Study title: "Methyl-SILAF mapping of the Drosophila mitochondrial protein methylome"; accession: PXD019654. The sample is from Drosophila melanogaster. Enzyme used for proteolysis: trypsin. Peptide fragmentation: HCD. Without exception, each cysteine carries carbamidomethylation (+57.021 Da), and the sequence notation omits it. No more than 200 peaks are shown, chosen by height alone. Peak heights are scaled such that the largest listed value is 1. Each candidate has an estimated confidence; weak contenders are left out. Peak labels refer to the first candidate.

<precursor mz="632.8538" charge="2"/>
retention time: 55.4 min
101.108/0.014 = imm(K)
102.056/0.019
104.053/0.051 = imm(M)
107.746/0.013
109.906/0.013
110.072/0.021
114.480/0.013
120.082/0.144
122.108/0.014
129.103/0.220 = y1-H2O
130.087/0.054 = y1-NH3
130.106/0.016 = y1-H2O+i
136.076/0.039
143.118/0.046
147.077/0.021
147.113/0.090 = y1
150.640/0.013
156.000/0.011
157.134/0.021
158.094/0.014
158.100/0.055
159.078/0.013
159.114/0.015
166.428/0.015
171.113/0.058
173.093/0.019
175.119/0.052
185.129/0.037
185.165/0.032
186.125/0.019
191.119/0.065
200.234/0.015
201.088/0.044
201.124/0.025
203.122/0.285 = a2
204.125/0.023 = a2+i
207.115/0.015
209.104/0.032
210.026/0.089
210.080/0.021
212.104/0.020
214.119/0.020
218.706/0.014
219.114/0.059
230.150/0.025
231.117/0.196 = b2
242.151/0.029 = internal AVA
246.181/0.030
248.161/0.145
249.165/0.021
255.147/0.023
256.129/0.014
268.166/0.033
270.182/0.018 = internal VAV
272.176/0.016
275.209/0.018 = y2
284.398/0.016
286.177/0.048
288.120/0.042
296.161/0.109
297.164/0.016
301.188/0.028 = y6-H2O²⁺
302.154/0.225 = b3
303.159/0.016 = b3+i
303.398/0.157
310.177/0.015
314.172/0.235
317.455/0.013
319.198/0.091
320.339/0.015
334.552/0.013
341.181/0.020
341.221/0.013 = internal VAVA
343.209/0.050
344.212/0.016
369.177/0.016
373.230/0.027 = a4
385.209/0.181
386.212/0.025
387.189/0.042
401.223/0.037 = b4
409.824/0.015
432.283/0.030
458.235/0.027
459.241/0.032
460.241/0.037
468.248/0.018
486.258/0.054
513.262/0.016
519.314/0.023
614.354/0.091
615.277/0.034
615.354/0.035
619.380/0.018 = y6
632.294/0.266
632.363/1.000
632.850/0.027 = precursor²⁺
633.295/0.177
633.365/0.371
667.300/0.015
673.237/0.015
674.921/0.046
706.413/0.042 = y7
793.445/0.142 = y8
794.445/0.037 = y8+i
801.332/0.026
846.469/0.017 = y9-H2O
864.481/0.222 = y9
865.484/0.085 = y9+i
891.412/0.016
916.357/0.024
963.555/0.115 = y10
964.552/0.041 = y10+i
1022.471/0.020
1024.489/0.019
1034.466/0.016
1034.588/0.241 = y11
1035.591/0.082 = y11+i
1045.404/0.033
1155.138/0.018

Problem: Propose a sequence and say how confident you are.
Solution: MVAVASSSGSLKK
Certainty: 99%

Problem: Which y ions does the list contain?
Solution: y1, y2, y6, y7, y8, y9, y10 and y11.

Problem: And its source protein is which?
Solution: Very long-chain-fatty-acid--CoA ligase bubblegum (bgm, Q9V3S9), residues 331 to 343.

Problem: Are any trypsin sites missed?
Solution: n = 1; after K12.